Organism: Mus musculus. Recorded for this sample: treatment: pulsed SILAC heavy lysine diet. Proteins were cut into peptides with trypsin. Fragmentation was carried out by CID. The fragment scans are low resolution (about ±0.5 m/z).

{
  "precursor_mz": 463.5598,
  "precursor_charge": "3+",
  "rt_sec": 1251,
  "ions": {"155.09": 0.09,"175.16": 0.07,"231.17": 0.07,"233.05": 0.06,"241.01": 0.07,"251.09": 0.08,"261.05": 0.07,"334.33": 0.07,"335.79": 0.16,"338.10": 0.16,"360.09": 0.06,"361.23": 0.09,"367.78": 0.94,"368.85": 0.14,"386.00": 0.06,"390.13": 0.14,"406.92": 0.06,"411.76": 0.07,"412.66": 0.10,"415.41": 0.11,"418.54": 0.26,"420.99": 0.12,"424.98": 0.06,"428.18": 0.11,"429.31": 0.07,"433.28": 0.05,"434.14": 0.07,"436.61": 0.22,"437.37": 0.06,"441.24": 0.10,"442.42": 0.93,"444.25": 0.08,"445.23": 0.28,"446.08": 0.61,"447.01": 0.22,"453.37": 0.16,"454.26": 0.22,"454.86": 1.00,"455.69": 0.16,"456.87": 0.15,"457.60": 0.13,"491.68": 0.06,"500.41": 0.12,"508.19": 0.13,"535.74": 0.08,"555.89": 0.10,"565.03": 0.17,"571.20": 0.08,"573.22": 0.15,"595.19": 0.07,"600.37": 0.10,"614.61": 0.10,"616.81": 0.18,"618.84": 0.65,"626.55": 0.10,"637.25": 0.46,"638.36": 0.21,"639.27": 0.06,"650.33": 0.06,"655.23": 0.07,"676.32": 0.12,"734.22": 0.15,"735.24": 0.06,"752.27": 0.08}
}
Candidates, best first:
* M[+15.9949]LEKHPEM[+15.9949]VSR - 0.99
Chemical formula: C57H97N17O19S2
Error: -0.9 ppm
Share of listed intensity explained: 30%
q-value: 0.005
Protein's organism: Mus musculus
Observed mass: 1387.658 Da
What each peak is: {"175.16": "y1", "361.23": "y3", "508.19": "y4", "637.25": "y5", "734.22": "y6", "367.78": "y6 2+", "436.61": "y7 2+", "500.41": "y8 2+", "565.03": "y9 2+", "261.05": "b2", "390.13": "b3", "655.23": "b5", "752.27": "b6", "441.24": "b7 2+", "233.05": "a2", "457.60": "p-H2O 3+", "638.36": "y5 M+1", "735.24": "y6 M+1"}